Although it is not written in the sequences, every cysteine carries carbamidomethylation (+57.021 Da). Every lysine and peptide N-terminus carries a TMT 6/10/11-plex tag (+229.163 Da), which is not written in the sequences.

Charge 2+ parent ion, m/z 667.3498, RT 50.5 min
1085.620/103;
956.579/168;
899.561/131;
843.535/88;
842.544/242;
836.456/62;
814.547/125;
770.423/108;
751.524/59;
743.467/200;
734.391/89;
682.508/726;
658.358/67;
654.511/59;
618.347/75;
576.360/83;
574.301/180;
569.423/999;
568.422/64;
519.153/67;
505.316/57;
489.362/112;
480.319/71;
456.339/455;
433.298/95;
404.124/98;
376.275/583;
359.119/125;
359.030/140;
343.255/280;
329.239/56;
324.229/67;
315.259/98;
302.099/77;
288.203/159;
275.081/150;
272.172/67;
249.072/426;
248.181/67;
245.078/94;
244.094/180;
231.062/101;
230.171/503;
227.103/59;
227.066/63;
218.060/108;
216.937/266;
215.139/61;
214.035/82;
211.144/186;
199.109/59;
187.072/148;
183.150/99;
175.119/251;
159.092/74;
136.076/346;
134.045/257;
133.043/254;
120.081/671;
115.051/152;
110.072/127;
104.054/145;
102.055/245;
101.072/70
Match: LLLLCGGEDD (confidence 99%)
Elemental formula: C54[13C]4H97N12[15N]O20S; Calculated mass: 1332.6798 Da; Precursor error: +3.9 ppm; Backbone bonds with an ion: 9 of 9; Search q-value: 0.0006; Protein: Annexin A5 (Anxa5, P14668); Protein positions: 310-319; Organism: Rattus norvegicus; Cleavage: one end was not made by the enzyme
Assigned peaks:
| m/z | ion |
|---|---|
| 569.423 | b3 |
| 682.508 | b4 |
| 230.171 | whole tag |
| 456.339 | b2 |
| 249.072 | y2 |
| 343.255 | b1 |
| 134.045 | y1 |
| 133.043 | immonium C(cam) |
| 102.055 | immonium E |
| 842.544 | b5 |
| 244.094 | internal-GGE |
| 956.579 | b7 |
| 275.081 | internal-CGG |
| 899.561 | b6 |
| 359.119 | internal-GGED |
| 814.547 | a5 |
| 1085.620 | b8 |
| 231.062 | y2-H2O |
| 315.259 | a1 |
| 404.124 | internal-CGGE |
| 302.099 | internal-GED |
| 654.511 | a4 |

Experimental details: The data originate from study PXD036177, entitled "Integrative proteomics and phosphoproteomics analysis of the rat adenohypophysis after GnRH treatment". Species of origin: Rattus norvegicus. Experimental condition: material: adenohypophysis; multiplexed conditions: negative control and GnRH (gonadorelin) treated. Protease used: trypsin. Precursors were fragmented using HCD; instrument: Q Exactive HF.